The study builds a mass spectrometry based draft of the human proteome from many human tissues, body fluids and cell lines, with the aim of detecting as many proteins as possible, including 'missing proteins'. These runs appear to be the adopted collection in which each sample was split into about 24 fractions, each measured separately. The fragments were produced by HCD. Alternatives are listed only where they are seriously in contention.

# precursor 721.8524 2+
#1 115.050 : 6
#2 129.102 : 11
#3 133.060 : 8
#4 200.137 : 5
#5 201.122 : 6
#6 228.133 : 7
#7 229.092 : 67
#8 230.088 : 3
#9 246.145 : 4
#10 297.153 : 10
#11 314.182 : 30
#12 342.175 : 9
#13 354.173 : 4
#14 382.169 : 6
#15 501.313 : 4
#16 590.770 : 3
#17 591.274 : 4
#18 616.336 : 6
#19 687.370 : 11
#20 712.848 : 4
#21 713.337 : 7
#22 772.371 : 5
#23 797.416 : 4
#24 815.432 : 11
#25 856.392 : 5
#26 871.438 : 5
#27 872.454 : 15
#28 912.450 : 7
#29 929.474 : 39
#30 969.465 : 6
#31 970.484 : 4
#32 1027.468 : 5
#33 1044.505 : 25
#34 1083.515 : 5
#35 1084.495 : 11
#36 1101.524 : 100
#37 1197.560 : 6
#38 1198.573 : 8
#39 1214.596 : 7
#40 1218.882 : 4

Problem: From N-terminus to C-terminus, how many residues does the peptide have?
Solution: Peptide length = 16 residues.

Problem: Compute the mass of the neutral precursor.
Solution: By the relation M = (m/z − 1.00728) × 2, M is 1441.690 Da.

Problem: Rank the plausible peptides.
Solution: GGNIGDGGGAADRVIN (high)

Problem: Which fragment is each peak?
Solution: [(115.050, "b2"), (133.060, "y1"), (228.133, "y2-H2O"), (229.092, "b3"), (246.145, "y2"), (314.182, "a4"), (342.175, "b4"), (382.169, "b5-NH3"), (501.313, "y4"), (590.770, "b14-NH3²⁺"), (591.274, "b14-NH3²⁺ 13C"), (616.336, "y5"), (687.370, "y6"), (712.848, "p-H2O²⁺"), (713.337, "p-NH3²⁺"), (797.416, "y8-H2O"), (815.432, "y8"), (872.454, "y9"), (912.450, "y10-NH3"), (929.474, "y10"), (1027.468, "y11-NH3"), (1044.505, "y11"), (1083.515, "y12-H2O"), (1084.495, "y12-NH3"), (1101.524, "y12"), (1197.560, "b14"), (1198.573, "b14 13C"), (1214.596, "y13")]

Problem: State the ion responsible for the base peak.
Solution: m/z 1101.524: y12, the last 12 residues (GDGGGAADRVIN), charge 1+.

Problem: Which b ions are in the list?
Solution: b2, b3, b4 and b14.

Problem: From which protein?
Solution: Transitional endoplasmic reticulum ATPase (VCP, P55072), residues 587 to 602.